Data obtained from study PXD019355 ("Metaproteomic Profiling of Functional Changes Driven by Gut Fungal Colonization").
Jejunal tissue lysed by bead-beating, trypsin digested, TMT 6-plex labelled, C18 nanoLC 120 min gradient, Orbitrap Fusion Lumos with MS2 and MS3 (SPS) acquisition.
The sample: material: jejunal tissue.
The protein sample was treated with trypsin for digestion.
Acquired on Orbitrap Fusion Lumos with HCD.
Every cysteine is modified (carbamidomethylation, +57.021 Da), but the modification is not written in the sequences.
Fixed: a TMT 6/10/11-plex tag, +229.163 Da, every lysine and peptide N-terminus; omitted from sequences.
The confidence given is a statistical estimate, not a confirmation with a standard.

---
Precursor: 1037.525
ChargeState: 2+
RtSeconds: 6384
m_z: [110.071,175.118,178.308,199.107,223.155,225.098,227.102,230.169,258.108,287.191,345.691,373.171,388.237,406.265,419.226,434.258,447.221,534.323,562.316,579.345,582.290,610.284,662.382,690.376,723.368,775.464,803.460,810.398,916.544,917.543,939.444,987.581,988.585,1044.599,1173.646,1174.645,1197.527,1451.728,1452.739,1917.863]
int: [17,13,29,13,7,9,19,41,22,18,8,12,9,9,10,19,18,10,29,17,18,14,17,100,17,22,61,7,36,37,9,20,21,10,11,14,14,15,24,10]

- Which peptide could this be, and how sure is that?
  GFQQILAGEYDHLPEQ
Confidence in the match: 99%
Close rivals: none in contention

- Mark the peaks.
  m/z 110.071: Imm-H
m/z 199.107: int(PE-CO)
m/z 227.102: int(PE)
m/z 230.169: cleaved tag
m/z 258.108: y2-H2O
m/z 287.191: b1
m/z 373.171: y3
m/z 406.265: a2
m/z 434.258: b2
m/z 534.323: a3
m/z 562.316: b3
m/z 662.382: a4
m/z 690.376: b4
m/z 775.464: a5
m/z 803.460: b5
m/z 916.544: b6
m/z 917.543: b6 13C
m/z 987.581: b7
m/z 988.585: b7 13C
m/z 1044.599: b8
m/z 1173.646: b9
m/z 1174.645: b9 13C
m/z 1451.728: b11
m/z 1452.739: b11 13C

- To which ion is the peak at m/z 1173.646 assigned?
  Assignment for m/z 1173.646: b9, i.e. the first 9 residues (GFQQILAGE), charge 1+.

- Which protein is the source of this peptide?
  ATP synthase F(1) complex catalytic subunit beta, mitochondrial (Atp5f1b, P56480), residues 490 to 505.